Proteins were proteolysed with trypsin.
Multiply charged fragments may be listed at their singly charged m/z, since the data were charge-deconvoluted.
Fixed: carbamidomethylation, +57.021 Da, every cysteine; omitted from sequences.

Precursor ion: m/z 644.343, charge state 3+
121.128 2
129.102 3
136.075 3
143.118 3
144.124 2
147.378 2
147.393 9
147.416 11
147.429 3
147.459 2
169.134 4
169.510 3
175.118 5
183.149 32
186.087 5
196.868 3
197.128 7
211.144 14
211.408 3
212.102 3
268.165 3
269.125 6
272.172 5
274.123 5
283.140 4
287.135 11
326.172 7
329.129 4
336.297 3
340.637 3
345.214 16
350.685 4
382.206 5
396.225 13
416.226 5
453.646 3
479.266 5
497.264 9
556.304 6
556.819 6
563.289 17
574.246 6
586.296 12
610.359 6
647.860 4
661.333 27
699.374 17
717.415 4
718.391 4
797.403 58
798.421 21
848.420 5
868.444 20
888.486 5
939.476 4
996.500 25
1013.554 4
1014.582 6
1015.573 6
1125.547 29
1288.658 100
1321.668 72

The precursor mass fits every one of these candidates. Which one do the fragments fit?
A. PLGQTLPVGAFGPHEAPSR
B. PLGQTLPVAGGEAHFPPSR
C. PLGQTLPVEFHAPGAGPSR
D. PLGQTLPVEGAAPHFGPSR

D, sequence PLGQTLPVEGAAPHFGPSR. Count of matched b and y ions: 9 for A, 9 for B, 11 for C and 16 for D.

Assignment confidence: very strong
Assigned peaks: internal PV-CO (169.134), y1+ (175.118), a2+ (183.149), internal GQ (186.087), internal PV (197.128), b2+ (211.144), b3+ (268.165), internal GQT-H2O (269.125), internal GQT (287.135), internal PVE (326.172), y6++ (350.685), b4+ (396.225), y4+ (416.226), b5-H2O+ (479.266), b5+ (497.264), y5+ (563.289), b6+ (610.359), y13++ (661.333), y7+ (797.403), y8+ (868.444), y9+ (939.476), y10+ (996.500), y11+ (1125.547), y13+ (1321.668)